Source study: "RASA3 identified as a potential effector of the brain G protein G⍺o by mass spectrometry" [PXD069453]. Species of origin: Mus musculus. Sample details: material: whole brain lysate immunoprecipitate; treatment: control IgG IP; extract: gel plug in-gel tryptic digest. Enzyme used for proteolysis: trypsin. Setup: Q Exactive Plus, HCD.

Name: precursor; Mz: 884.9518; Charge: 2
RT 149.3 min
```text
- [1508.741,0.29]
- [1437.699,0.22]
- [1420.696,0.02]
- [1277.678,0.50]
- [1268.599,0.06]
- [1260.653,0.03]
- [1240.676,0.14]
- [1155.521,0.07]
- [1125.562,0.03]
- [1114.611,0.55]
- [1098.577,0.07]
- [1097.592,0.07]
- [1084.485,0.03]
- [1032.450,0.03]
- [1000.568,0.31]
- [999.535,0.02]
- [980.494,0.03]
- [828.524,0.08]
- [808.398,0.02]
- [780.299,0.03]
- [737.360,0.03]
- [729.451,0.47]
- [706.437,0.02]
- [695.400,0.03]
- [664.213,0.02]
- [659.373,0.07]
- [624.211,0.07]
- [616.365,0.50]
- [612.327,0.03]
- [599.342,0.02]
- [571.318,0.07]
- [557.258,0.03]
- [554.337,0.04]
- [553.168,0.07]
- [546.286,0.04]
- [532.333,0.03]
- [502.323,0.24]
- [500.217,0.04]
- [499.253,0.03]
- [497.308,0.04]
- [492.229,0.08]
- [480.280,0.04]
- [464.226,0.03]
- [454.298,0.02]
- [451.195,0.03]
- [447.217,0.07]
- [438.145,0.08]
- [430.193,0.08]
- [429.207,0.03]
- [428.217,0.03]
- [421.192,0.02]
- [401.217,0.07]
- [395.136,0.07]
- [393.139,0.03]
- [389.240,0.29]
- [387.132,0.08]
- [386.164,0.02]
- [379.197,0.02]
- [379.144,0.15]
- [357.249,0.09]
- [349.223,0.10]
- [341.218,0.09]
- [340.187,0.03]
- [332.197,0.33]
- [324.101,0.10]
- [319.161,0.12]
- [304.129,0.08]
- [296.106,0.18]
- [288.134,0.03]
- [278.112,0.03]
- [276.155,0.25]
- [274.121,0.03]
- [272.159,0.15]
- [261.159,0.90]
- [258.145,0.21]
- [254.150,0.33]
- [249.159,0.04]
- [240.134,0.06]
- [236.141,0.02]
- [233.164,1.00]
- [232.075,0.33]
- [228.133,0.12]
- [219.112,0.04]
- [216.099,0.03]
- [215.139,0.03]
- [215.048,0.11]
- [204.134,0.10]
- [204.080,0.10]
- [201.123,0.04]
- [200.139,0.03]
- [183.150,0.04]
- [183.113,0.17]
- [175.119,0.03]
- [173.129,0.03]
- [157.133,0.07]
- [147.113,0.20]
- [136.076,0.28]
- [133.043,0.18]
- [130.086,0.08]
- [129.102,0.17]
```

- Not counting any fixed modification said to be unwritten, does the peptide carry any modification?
  Yes, report carbamidomethylation on C4.

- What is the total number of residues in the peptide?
  It has 15 residues.

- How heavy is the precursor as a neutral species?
  Result 1767.889 Da; calc: (m/z − 1.00728) × 2.

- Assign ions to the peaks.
  y1+ +K = 147.113; y2+ +E = 276.155; y3+ +L = 389.240; y4+ +L = 502.323; y5+ +N = 616.365; y6+ +I = 729.451; y7+ +V = 828.524; y9+ +DG = 1000.568; y10+ +N = 1114.611; y11+ +Y = 1277.678; y12+ +C(cam) = 1437.699; y13+ +A = 1508.741; b2+ +LF = 261.159; b3+ +A = 332.197; b4+ +C(cam) = 492.229; y1-H2O+ = 129.102; y1-NH3+ = 130.086; y2-H2O+ = 258.145; y5-NH3+ = 599.342; y10-NH3+ = 1097.592; y11-NH3+ = 1260.653; a2+ = 233.164; internal-IN-CO = 200.139; internal-AC(cam)-CO = 204.080; internal-FA = 219.112; internal-IN = 228.133; internal-AC(cam) = 232.075; internal-YN = 278.112; internal-C(cam)Y-CO = 296.106; internal-C(cam)Y = 324.101; internal-INL = 341.218; internal-FAC(cam) = 379.144; internal-NDGV = 386.164; internal-YND = 393.139; internal-AC(cam)Y = 395.136; internal-C(cam)YN = 438.145; internal-C(cam)YND = 553.168; imm C(cam) = 133.043; imm Y = 136.076

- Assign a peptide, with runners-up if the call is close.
  LFAC(cam)YNDGVINLLEK
Certainty: 99%

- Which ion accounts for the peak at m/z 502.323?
  m/z 502.323, ion y4+, the last 4 residues (LLEK), charge 1+.

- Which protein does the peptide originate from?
  Clathrin coat assembly protein AP180 (Snap91, Q61548), residues 207 to 221.

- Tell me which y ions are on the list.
  y1, y2, y3, y4, y5, y6, y7, y9, y10, y11, y12 and y13.